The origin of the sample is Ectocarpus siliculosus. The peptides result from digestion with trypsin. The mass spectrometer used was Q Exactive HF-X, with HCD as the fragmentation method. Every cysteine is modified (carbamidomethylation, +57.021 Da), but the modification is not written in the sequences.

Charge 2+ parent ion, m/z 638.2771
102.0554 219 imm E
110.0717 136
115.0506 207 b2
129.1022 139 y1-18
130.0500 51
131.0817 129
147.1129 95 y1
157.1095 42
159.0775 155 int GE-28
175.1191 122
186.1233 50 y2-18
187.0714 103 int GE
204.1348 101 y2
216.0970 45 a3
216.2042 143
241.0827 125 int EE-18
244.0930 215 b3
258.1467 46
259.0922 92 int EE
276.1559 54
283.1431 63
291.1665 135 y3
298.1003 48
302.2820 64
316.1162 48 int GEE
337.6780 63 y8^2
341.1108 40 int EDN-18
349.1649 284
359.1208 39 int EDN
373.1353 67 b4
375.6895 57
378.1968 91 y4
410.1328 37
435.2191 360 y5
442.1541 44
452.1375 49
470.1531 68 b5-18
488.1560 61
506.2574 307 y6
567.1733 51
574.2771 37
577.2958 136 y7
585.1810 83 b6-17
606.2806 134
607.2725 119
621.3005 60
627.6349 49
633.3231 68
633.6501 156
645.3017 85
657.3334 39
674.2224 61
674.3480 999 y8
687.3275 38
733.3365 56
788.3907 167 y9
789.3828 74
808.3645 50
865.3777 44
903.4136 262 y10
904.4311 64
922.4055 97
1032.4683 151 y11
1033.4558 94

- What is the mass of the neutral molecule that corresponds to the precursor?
  M = (m/z − 1.00728) × 2 = 1274.540 Da.

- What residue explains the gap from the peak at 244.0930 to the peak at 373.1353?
  They sit 129.0423 apart, and that matches glutamate (E) (residue mass 129.0426).

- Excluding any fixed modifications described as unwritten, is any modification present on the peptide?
  None to report.

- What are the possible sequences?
  GGEEDNPAAGSSGK - 0.99

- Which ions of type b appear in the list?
  b2, b3 and b4.